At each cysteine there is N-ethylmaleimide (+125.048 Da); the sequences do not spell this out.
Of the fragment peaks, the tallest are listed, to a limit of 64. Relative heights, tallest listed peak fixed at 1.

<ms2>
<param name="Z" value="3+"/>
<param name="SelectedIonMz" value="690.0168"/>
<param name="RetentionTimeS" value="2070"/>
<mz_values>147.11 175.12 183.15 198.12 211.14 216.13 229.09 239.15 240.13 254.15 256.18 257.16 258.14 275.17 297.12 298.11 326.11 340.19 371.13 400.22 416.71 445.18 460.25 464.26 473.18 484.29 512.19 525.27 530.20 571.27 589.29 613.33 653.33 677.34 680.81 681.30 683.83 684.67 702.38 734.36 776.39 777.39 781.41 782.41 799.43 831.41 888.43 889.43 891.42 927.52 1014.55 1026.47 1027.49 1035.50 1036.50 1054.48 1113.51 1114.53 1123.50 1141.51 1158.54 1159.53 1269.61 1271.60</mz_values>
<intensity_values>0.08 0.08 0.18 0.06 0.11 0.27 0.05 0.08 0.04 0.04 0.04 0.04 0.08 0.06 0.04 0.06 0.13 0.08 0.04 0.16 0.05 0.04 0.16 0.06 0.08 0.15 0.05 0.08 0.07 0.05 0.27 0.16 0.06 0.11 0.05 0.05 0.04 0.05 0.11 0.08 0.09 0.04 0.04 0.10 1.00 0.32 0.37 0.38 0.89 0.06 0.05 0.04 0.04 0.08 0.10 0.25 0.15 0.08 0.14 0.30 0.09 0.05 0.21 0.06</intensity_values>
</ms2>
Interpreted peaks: 147.11: y1+; 275.17: y2+; 460.25: y4+; 589.29: y5+; 702.38: y6+; 799.43: y7+; 400.22: y7++; 927.52: y8+; 464.26: y8++; 1014.55: y9+; 256.18: b2+; 484.29: b4+; 613.33: b5+; 776.39: b6+; 891.42: b7+; 1054.48: b8+; 1141.51: b9+; 1269.61: b10+; 683.83: b11++; 257.16: y2-H2O+; 258.14: y2-NH3+; 781.41: y7-H2O+; 782.41: y7-NH3+; 239.15: b2-NH3+; 1123.50: b9-H2O+; 888.43: b15-H2O++; 183.15: int. PI-CO; 198.12: int. SK-H2O; 211.14: int. PI; 216.13: int. SK; 340.19: int. PIE; 525.27: int. PIEGQ; 653.33: int. PIEGQQ
Plausible peptides: {"VRIDEYDYSKPIEGQQK": "almost certain"}
Monoisotopic mass: 2067.0273 Da
Precursor mass error: +0.6 ppm
Explained intensity: 69%
Bond coverage: 13 of 16
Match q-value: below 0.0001
Protein match: Succinate dehydrogenase [ubiquinone] flavoprotein subunit, mitochondrial (Sdha, Q920L2)
Position in protein: 591-607
Protein's organism: Rattus norvegicus
Residues whose order the peaks leave open: V1-R2, I3-D4, G14-Q15
Looks chimeric with: GGGGNFGPGPGSNFR, 2+, precursor 689.32. Ions: 175.12: y1+; 229.09: b4+; 677.34: y6+; 734.36: y7+; 831.41: y8+; 1035.50: y10+

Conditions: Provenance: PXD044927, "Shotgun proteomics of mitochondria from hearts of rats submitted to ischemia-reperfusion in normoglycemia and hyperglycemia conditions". The specimen is from Rattus norvegicus. Recorded for this sample: material: cardiac mitochondria; treatment: ex vivo ischemia-reperfusion; medium: hyperglycemic Krebs-Henseleit buffer. For digestion, trypsin was used. Instrument used: Q Exactive HF.